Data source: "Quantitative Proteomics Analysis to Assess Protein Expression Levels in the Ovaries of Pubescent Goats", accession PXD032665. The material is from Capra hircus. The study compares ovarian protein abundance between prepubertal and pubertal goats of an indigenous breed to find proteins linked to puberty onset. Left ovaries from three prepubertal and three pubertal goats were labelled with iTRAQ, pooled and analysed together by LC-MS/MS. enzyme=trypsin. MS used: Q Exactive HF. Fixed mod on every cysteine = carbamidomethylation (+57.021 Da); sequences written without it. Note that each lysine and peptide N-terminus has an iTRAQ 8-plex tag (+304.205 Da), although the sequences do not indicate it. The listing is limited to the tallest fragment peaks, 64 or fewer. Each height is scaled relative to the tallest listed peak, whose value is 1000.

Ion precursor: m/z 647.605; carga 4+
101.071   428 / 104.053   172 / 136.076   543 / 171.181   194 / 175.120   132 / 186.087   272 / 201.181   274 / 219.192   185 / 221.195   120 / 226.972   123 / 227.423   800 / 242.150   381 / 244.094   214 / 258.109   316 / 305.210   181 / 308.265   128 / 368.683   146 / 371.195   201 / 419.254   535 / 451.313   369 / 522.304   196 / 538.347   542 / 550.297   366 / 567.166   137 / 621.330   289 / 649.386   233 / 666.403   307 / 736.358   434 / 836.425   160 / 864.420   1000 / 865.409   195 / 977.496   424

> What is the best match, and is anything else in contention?
NMADQIIQEIYGQIQSK [99%]

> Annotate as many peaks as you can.
101.07 is immonium Q | 104.05 is immonium M | 136.08 is immonium Y | 186.09 is int GQ | 242.15 is int QI | 244.09 is int DQ | 258.11 is int QE | 305.21 is tag ion | 419.25 is b1 | 451.31 is y1 | 522.30 is a2 | 538.35 is y2 | 550.30 is b2 | 621.33 is b3 | 649.39 is y3-NH3 | 666.40 is y3 | 736.36 is b4 | 836.43 is a5 | 864.42 is b5 | 977.50 is b6

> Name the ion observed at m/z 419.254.
m/z 419.254 is due to b1, that is, the first residue (N), charge 1+.